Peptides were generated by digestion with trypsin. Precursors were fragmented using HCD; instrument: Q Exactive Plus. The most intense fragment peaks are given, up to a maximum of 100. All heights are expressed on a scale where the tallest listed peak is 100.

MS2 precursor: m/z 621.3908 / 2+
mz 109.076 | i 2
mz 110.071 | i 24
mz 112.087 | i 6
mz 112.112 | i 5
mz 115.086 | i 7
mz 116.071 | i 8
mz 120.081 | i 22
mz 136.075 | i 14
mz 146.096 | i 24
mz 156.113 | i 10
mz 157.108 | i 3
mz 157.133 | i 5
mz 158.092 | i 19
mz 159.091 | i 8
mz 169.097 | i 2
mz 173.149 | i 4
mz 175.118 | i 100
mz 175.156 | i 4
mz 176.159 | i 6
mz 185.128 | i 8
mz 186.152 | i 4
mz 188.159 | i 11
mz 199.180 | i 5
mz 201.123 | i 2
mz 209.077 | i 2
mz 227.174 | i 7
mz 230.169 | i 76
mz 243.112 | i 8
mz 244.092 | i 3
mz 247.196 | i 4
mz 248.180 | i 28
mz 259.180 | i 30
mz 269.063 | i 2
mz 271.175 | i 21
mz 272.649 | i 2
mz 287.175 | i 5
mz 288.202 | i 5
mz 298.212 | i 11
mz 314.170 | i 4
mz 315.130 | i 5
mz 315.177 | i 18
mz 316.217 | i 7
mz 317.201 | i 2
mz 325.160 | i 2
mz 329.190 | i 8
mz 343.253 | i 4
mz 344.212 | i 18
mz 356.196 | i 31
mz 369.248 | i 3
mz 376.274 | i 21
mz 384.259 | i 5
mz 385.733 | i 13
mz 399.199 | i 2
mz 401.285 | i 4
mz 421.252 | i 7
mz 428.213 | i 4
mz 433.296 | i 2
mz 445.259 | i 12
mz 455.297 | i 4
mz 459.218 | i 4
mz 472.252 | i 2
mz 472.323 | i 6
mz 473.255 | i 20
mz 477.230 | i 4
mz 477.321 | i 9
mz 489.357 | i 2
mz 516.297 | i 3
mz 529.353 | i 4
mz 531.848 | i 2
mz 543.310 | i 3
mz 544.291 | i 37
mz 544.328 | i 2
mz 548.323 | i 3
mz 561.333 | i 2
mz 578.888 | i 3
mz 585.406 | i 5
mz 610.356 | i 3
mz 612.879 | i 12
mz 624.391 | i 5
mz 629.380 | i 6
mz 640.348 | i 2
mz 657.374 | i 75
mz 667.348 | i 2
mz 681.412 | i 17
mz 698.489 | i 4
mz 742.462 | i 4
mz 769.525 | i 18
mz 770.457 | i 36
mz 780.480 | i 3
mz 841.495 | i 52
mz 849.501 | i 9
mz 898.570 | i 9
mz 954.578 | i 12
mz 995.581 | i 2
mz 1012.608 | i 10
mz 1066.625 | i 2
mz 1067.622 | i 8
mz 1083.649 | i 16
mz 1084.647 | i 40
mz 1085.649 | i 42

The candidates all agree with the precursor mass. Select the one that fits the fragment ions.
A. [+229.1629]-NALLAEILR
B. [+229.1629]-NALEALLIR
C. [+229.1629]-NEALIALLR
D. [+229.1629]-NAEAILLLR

Answer: C

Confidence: near certain
Annotation: y1 +R = 175.12, y2 +L = 288.20, y3 +L = 401.29, y4 +A = 472.32, y5 +I = 585.41, y6 +L = 698.49, y7 +A = 769.53, y8 +E = 898.57, b1 +[+229.1629]-N = 344.21, b2 +E = 473.26, b3 +A = 544.29, b4 +L = 657.37, b5 +I = 770.46, b6 +A = 841.50, b7 +L = 954.58, y1-18 = 157.11, y1-17 = 158.09, y2-17 = 271.18, y3-17 = 384.26, y4-17 = 455.30, b4-17 = 640.35, a1 = 316.22, a2 = 445.26, a3 = 516.30, a4 = 629.38, a5 = 742.46, p-17(2+) = 612.88, AL-28 internal = 157.13, AL internal = 185.13, LI-28 internal = 199.18, LI internal = 227.17, ALI internal = 298.21, EAL internal = 314.17, ALIA internal = 369.25, imm. R-17 = 112.09, tag ion = 230.17